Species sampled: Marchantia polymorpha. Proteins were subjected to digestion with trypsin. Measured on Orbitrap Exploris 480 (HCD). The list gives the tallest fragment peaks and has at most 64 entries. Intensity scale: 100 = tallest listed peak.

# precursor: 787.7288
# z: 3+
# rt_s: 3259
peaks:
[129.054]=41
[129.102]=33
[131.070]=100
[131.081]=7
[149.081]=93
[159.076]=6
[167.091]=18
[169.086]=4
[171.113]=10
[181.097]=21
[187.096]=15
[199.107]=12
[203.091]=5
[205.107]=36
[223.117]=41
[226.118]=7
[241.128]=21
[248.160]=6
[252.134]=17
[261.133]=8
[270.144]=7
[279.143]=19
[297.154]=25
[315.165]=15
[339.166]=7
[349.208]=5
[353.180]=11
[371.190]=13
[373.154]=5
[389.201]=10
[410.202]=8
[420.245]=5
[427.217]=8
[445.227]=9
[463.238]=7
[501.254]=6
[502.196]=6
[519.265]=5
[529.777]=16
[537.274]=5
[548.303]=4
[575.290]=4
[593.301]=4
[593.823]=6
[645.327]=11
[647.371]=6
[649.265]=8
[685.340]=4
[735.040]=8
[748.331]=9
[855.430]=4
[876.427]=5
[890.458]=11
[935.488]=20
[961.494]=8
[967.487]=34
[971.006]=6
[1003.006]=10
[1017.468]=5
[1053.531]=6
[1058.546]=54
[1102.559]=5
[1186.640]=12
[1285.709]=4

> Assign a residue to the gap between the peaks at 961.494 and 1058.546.
That is a gap of 97.052, so it matches proline (P) (residue mass 97.053).

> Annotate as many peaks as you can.
248.160 -> y2 +TK, 349.208 -> y3 +T, 420.245 -> y4 +A, 548.303 -> y5 +Q, 647.371 -> y6 +V, 890.458 -> y9 +GAD, 961.494 -> y10 +A, 1058.546 -> y11 +P, 529.777 -> y11^2, 1186.640 -> y12 +K, 593.823 -> y12^2, 1285.709 -> y13 +V, 967.487 -> y18^2, 1003.006 -> y19^2 +A, 1053.531 -> y20^2 +T, 735.040 -> y21^3 +P, 159.076 -> b2 +AS, 129.102 -> y1-H2O, 935.488 -> y18-CH4SO^2, 971.006 -> y19-CH4SO^2, 339.166 -> b4-H2O, 410.202 -> b5-H2O, 131.081 -> a2, 226.118 -> internal PAG, 252.134 -> internal PTA-H2O, 270.144 -> internal PTA, 297.154 -> internal APQ, 373.154 -> internal PQM(+15.99), 502.196 -> internal PQM(+15.99)E, 649.265 -> internal PQM(+15.99)EF, 748.331 -> internal PQM(+15.99)EFV

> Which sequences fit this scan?
ASPTAPQM(+15.99)EFVKPAGADVQATTK
Probability: 0.99